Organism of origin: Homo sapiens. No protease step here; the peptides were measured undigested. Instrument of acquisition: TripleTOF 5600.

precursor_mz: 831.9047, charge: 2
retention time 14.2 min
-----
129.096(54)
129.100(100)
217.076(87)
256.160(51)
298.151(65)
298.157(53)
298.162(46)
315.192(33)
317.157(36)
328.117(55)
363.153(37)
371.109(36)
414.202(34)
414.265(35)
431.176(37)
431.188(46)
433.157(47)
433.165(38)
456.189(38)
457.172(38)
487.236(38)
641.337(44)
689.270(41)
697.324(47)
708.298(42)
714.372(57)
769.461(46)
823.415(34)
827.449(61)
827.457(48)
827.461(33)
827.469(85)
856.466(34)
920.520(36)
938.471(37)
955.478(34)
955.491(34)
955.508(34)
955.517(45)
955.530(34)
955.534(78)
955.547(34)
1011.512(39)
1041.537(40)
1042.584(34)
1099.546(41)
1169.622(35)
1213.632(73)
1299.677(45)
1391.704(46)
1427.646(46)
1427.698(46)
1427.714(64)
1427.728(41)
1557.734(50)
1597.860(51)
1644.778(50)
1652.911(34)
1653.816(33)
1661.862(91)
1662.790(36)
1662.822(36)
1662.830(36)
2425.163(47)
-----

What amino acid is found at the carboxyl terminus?
Serine (S)

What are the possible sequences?
1) WKVDNALQSGNSQES, 0.99

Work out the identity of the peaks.
363.15 y3
708.30 y7
315.19 b2
414.27 b3
714.37 b6
827.45 b7
955.51 b8
1042.58 b9
1099.55 b10
1213.63 b11
1557.73 b14
217.08 y2-18
433.16 y4-17
298.16 b2-17
697.32 b6-17
938.47 b8-17
823.42 p-17^2
1662.79 p
414.20 internal DNAL

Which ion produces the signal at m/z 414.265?
That peak, m/z 414.265, is b3: the first 3 residues (WKV), charge 1+.